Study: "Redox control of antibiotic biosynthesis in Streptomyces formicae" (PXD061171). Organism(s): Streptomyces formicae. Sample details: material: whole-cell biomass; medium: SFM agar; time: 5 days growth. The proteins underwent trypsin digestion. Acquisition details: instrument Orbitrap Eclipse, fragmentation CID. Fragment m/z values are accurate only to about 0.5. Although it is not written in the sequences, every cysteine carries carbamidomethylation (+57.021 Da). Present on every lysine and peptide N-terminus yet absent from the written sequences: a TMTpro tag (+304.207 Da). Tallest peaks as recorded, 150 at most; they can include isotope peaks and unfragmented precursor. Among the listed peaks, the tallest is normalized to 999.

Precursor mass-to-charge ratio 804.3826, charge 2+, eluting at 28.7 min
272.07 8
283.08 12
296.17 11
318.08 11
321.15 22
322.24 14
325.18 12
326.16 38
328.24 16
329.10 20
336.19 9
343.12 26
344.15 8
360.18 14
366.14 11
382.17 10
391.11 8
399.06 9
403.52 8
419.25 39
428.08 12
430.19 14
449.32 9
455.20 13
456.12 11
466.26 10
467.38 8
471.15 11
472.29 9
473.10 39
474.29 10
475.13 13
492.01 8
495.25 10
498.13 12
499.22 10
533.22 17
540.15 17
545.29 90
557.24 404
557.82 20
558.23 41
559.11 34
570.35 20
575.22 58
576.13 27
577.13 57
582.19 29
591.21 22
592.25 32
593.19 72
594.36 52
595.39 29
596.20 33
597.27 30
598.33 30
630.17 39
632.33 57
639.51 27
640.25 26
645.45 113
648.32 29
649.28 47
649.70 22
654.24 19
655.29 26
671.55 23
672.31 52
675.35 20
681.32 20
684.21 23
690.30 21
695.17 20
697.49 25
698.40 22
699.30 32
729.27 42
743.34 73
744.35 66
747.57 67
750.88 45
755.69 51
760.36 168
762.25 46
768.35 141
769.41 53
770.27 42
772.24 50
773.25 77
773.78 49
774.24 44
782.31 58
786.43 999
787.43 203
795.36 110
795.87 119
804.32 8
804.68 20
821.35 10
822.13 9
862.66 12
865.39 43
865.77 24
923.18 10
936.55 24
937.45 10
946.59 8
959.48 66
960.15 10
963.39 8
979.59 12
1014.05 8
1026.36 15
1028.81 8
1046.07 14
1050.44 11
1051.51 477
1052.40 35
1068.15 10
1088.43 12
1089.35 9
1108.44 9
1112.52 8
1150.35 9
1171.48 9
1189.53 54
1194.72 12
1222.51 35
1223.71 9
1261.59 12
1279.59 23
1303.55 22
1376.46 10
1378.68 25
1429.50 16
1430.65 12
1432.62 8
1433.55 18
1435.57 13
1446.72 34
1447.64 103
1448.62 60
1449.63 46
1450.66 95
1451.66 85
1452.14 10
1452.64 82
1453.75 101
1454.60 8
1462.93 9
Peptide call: NTESEADGNGPGR
Posterior probability: 99%
Mods: only the fixed ones; Formula: C57[13C]7H103N19[15N]2O27; Precursor error: -0.1 ppm; Matched intensity: 24%; Cleavages seen: 7 of 12; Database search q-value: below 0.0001; Protein match: Putative regulatory protein (KY5_5462, A0A291QFA1); Position in protein: 12-24
Assigned peaks: 557.24 y6; 672.31 y7 +D; 743.34 y8 +A; 959.48 y10 +SE; 1189.53 y12 +TE; 419.25 b1 +N; 649.28 b3 +TE; 865.39 b5 +SE; 936.55 b6 +A; 1051.51 b7 +D; 1222.51 b9 +GN; 1279.59 b10 +G; 655.29 y7-NH3; 632.33 b3-NH3; 795.36 prec-H2O(2+); 937.45 b6 iso1; 1052.40 b7 iso1